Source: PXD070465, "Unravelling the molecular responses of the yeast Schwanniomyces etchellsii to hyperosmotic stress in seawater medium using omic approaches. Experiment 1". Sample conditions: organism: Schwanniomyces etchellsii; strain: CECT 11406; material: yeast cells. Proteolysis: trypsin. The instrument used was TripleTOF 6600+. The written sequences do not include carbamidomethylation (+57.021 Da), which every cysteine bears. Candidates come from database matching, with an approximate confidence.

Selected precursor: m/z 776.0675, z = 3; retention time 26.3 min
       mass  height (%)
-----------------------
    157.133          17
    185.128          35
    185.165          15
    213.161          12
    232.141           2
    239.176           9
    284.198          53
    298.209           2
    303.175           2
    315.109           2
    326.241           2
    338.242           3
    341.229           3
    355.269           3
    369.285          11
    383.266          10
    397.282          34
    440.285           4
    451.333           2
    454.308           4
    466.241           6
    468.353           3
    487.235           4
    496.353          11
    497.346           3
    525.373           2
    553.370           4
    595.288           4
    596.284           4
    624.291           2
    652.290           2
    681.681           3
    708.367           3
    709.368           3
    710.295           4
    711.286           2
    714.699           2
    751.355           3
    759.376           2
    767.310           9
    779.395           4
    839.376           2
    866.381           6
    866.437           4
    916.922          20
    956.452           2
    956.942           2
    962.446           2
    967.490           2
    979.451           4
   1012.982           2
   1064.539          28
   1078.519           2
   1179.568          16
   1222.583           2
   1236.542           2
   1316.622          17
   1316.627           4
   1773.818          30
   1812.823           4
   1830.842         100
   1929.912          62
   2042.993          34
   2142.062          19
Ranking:
- ALVIVGPCSIHDPTSAIEYAGR 0.99
Modifications: only the fixed ones | Formula: C102H164N28O32S | Cleavages seen: 16 of 21 | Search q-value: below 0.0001 | Order not shown by the fragments: A1-L2, P7-I10, G21-R22
Identified fragments: y17 1830.842, y18 1929.912, b3 284.198, b2 185.128, b4 397.282, y19 2042.993, y16 1773.818, y10 1064.539, y20 2142.062, y12 1316.622, a2 157.133, y11 1179.568, internal LV-CO 185.165, internal LV 213.161, a4 369.285, b5 496.353, y4 466.241, y8 866.437, y7 779.395, b6 553.370, y17-H2O 1812.823, y5 595.288, internal PCSIHD 710.295, y6 708.367, a5 468.353, y9 967.490, y3 303.175, internal GPC 315.109, a6 525.373, y18-NH3²⁺ 956.942, y2 232.141, y18-H2O²⁺ 956.452